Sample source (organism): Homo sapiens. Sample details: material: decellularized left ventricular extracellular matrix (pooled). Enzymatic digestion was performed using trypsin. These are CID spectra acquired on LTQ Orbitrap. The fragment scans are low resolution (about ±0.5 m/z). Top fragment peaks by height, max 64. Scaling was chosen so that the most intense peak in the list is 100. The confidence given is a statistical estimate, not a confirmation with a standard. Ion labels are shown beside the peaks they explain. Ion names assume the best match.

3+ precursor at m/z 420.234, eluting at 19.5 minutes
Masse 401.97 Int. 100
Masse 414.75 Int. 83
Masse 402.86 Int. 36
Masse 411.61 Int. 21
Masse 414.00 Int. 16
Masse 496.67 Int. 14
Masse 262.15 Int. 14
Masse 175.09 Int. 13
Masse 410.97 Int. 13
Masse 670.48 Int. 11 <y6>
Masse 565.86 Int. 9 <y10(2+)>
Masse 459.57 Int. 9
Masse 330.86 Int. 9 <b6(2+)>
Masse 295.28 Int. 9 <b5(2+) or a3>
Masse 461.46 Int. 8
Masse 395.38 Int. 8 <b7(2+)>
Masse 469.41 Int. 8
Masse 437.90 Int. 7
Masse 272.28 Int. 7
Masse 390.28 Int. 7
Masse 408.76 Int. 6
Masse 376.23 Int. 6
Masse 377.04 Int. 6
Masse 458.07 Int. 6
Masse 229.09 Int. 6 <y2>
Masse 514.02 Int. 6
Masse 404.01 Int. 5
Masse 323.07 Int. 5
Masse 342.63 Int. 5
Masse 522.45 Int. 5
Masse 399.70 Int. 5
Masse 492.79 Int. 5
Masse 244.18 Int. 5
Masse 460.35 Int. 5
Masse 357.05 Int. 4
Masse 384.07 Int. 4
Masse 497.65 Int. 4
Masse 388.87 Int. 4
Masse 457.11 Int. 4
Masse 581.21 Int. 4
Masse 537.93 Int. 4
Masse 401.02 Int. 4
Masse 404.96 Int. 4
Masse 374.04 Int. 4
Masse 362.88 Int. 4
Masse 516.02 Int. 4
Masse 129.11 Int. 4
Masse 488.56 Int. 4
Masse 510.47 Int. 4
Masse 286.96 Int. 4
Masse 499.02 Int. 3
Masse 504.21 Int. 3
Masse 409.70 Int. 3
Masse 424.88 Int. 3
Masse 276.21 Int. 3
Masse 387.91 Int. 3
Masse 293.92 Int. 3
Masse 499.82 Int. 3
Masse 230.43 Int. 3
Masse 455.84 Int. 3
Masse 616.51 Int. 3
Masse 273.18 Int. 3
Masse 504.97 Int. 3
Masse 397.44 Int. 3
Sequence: KGHHEAEIKPL [75%]; or KGHHEAELKPL [20%]
The sequence fits with Ile and with Leu.
Measured neutral mass: 1257.680 Da